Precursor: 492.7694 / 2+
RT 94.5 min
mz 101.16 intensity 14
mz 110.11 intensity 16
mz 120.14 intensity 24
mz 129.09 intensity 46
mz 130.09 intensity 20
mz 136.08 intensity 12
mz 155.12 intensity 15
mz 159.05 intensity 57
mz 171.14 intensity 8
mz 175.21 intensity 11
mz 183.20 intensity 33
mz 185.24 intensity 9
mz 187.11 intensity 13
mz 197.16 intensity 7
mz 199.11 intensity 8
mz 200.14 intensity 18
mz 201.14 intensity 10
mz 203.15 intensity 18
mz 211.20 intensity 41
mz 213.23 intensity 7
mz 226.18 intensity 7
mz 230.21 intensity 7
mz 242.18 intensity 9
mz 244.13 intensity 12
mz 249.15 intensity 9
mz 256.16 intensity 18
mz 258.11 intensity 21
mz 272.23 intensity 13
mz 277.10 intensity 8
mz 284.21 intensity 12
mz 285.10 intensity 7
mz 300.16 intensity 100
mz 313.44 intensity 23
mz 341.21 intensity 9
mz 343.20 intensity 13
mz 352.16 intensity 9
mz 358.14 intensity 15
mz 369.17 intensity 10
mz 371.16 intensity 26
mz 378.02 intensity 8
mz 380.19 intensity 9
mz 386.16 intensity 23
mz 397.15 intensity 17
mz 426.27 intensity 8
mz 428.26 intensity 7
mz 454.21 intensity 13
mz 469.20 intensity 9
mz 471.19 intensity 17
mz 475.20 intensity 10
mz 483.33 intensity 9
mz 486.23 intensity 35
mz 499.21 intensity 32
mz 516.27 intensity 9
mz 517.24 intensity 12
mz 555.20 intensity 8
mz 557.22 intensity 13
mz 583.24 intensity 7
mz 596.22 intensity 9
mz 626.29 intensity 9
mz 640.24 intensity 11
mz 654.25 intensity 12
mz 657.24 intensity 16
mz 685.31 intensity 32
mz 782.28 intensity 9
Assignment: GAAWLWPLA
Confidence in the match: 0.99
Elemental formula: C50H69N11O10; Intensity explained: 35%; Backbone bonds with an ion: 6 of 8; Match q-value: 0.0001; Observed mass: 983.524 Da
Identified fragments: 129.09 [b2] | 159.05 [immonium W] | 200.14 [b3] | 203.15 [y2] | 300.16 [y3] | 386.16 [b4] | 486.23 [y4] | 499.21 [b5] | 685.31 [b6] | 782.28 [b7]

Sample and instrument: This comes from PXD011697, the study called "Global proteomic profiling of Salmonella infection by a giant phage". Species: Salmonella phage SPN3US. The sample: material: cells; medium: M9CA medium with glucose. enzyme=trypsin. Spectra from Orbitrap Fusion Lumos. Expect fragment mass errors of up to 0.5 m/z.